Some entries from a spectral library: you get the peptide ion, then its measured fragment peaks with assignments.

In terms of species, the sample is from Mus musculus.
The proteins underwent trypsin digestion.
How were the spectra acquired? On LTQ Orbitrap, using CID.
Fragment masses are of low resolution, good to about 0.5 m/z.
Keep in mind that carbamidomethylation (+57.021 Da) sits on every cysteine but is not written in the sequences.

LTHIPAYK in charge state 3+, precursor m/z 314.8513
129.2;125 <y1-18>
130.2;29
147.2;68 <y1>
169.2;32
187.2;29
199.2;30
219.2;75
227.4;26
233.2;204 <b4^2+>
239.8;607 <y4^2+>
242.4;38
254.3;25
255.4;41
268.2;35
271.7;627
272.4;104
280.4;26
290.4;26
291.6;50
294.3;88
296.4;88 <y5^2+>
297.2;77
298.4;52
299.6;138
300.4;64
302.6;25
303.4;50
305.5;102
306.2;49
306.9;38
308.6;173
332.6;33
334.3;25
342.0;30
344.1;32
351.0;62
352.3;389 <b3>
353.4;27 <b3 isotope>
359.5;27
365.0;105 <y6^2+>
380.3;27
381.2;42 <y3>
381.8;30
382.5;78
387.5;26
388.6;25
398.4;54
399.3;31
401.4;26
404.4;25
406.1;69
407.0;678
407.8;125
408.8;48
415.4;999 <y7^2+>
416.3;45
420.4;417
428.4;35
435.3;169
436.1;37
437.2;57
465.3;138 <b4>
478.3;450 <y4>
479.4;103 <y4 isotope>
Estimated probability: 99%